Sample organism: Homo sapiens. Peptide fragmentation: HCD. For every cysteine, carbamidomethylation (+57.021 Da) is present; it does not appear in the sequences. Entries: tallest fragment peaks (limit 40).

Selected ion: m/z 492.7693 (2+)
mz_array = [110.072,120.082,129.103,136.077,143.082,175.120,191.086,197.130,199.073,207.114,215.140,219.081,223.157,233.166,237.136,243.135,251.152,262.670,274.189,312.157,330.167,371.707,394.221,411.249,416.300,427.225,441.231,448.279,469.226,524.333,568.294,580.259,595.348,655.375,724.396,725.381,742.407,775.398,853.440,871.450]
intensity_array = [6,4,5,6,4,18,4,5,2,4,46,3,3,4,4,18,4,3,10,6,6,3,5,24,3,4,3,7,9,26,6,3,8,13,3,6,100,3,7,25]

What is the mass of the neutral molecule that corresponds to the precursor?
Mass (neutral) 983.524 Da, computed as (m/z − 1.00728) × 2.

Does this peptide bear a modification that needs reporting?
No, none to report.

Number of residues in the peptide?
8 residues in total.

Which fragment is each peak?
175.120 [y1 +R], 274.189 [y2 +V], 411.249 [y3 +H], 524.333 [y4 +L], 262.670 [y4^2+], 655.375 [y5 +M], 742.407 [y6 +S], 371.707 [y6^2+], 871.450 [y7 +E], 243.135 [b2 +IE], 330.167 [b3 +S], 394.221 [y3-NH3], 724.396 [y6-H2O], 725.381 [y6-NH3], 853.440 [y7-H2O], 427.225 [y7-H2O^2+], 312.157 [b3-H2O], 215.140 [a2], 191.086 [int(SM-CO)], 219.081 [int(SM)], 223.157 [int(LH-CO)], 237.136 [int(HV)], 251.152 [int(LH)], 469.226 [int(SMLH)], 110.072 [imm H]

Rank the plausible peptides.
1. IESMLHVR (firm)

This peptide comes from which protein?
Raftlin-2 (RFTN2, Q52LD8), residues 180 to 187.